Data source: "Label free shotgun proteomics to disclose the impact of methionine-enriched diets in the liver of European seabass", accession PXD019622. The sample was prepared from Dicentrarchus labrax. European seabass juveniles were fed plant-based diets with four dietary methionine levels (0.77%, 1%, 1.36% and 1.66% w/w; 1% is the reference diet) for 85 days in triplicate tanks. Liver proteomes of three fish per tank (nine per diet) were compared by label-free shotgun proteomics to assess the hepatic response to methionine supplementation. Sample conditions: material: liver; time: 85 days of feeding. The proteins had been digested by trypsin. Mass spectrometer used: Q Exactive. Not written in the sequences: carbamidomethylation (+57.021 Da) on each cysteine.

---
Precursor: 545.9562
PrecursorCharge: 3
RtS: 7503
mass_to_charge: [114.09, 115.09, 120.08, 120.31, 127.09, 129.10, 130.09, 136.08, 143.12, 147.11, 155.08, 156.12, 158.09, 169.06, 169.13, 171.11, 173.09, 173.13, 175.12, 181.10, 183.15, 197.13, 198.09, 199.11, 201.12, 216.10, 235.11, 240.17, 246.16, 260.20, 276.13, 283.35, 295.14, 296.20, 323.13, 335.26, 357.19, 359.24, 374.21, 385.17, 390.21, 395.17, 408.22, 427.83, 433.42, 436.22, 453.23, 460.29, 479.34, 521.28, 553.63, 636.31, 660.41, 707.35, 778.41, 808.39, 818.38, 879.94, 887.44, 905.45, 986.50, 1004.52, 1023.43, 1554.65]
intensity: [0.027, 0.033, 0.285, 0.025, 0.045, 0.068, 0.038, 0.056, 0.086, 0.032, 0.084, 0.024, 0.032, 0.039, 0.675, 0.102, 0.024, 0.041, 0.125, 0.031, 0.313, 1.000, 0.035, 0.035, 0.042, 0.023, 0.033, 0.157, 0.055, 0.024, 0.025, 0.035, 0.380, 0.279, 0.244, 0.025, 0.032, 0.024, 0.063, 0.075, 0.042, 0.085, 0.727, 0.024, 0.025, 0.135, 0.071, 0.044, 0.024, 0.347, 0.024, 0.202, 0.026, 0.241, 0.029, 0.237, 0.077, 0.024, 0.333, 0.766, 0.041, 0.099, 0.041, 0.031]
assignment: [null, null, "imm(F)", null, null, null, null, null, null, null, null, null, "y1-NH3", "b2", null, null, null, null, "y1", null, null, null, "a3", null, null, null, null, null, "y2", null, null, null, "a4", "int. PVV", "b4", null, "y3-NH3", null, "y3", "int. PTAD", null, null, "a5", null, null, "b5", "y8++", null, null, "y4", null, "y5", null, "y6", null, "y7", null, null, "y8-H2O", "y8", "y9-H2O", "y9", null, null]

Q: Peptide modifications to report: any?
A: Yes, the following: cyclisation to pyroglutamate on the N-terminus.

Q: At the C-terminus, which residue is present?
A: R, arginine.

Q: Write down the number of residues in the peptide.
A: It has 16 residues.

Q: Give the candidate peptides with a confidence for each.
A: (-17.03)-QGGPIPVVPTADFQAR
Conf.: 0.99
Also possible: none